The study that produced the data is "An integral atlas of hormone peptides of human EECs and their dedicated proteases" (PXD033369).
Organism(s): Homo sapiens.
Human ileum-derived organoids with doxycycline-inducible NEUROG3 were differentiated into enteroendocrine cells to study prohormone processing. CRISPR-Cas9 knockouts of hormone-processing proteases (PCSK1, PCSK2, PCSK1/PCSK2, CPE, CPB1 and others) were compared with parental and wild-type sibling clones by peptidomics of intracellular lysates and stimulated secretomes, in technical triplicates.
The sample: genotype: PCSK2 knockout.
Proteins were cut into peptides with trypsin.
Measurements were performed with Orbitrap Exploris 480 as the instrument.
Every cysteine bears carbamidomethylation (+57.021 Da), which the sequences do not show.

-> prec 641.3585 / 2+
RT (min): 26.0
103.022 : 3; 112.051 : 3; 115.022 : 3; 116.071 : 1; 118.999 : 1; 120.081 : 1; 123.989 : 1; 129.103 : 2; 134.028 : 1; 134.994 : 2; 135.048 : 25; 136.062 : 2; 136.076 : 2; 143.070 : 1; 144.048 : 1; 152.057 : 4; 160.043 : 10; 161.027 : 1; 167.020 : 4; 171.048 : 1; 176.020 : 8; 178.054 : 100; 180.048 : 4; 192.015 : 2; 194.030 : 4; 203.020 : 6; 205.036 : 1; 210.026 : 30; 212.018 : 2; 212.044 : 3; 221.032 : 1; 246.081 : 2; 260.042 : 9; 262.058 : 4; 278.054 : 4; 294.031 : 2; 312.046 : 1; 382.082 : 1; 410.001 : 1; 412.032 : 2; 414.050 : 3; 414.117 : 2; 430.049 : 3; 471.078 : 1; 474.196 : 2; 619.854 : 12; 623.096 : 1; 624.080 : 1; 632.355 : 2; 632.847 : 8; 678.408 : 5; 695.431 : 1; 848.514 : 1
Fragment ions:
695.431  y6
474.196  b5
678.408  y6-NH3
848.514  y8-NH3
632.355  precursor-H2O^2
632.847  precursor-NH3^2
Plausible peptides:
1. (+43.01)-SSQAGIPVRAPR (outside chance)
Observed mass: 1280.702 Da